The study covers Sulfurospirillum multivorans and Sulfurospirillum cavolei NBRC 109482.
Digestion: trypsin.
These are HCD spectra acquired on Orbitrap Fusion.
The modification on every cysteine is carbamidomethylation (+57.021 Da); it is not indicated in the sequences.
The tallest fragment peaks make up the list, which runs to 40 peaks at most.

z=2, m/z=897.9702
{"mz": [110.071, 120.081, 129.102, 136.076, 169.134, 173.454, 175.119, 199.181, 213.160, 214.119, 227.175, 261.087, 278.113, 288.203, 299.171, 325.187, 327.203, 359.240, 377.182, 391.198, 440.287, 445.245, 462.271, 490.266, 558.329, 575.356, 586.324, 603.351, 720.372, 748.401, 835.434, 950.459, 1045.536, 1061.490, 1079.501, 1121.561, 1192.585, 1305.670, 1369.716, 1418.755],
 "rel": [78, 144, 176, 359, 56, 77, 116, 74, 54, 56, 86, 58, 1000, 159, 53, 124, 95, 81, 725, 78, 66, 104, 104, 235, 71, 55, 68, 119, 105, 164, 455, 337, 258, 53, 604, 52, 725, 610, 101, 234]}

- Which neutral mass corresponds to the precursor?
  With 1.00728 as the proton mass, (m/z − 1.00728) × 2 = 1793.926 Da.

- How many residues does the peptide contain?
  It has 15 residues.

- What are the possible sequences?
  * YNVILLEDSPYEALR (confidence 99%)

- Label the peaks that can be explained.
  b2: 278.113
b3: 377.182
y10: 1192.585
y11: 1305.670
y9: 1079.501
y7: 835.434
immonium Y: 136.076
y8: 950.459
b4: 490.266
y12: 1418.755
y6: 748.401
y2: 288.203
b5: 603.351
y1: 175.119
a4: 462.271
int(NVI): 327.203
int(IL): 227.175
y3: 359.240
int(IL-CO): 199.181
b5-NH3: 586.324
int(NVIL): 440.287
b2-NH3: 261.087
int(NV): 214.119
a5: 575.356
int(VI): 213.160
y9-H2O: 1061.490